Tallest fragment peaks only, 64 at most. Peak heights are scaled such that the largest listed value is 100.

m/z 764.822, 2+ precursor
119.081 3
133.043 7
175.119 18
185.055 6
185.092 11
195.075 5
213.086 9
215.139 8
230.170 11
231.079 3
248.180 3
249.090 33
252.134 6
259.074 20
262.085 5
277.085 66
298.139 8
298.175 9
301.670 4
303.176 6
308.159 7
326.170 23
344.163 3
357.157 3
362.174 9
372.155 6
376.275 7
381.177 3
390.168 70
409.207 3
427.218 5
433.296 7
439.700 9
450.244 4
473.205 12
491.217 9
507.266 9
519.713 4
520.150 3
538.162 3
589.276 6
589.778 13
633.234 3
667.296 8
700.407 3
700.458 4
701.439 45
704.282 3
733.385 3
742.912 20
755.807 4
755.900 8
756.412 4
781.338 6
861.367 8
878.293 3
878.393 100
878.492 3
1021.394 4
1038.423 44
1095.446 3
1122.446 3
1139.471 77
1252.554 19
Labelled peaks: 175.119 is y1; 303.176 is y2; 450.244 is y3; 507.266 is y4; 667.296 is y5; 781.338 is y6; 878.393 is y7; 439.700 is y7²⁺; 1038.423 is y8; 519.713 is y8²⁺; 1139.471 is y9; 1252.554 is y10; 277.085 is b2; 390.168 is b3; 491.217 is b4; 861.367 is y7-NH3; 1021.394 is y8-NH3; 1122.446 is y9-NH3; 213.086 is b2-CH4SO; 259.074 is b2-H2O; 326.170 is b3-CH4SO; 372.155 is b3-H2O; 427.218 is b4-CH4SO; 473.205 is b4-H2O; 633.234 is b5-H2O; 249.090 is a2; 362.174 is a3; 755.807 is precursor-H2O²⁺; 215.139 is internal-IT; 262.085 is internal-TC(+57.02); 704.282 is internal-PNC(+57.02)GFQ; 133.043 is imm C(cam)
Interpretation: M(+15.99)EITC(+57.02)PNC(+57.02)GFQR
Match confidence: 0.99
Could also be: none
Modifications: oxidation on M1, carbamidomethylation on C5 and carbamidomethylation on C8
Monoisotopic mass: 1527.6269 Da
Bond coverage: 10 of 11
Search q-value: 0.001
From protein: Chromosome partitioning protein ParA (DQK91_01730, A0A6P1ZQX6)
Residues: 1-12
Organism: Oceanidesulfovibrio marinus

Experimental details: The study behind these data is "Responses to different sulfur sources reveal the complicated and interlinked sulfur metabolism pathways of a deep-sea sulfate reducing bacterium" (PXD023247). The sample was obtained from Oceanidesulfovibrio marinus. The sample: run type: fraction series; strain: CS1; material: cells. The digest was prepared with trypsin. MS/MS on Q Exactive Plus, fragmentation by HCD.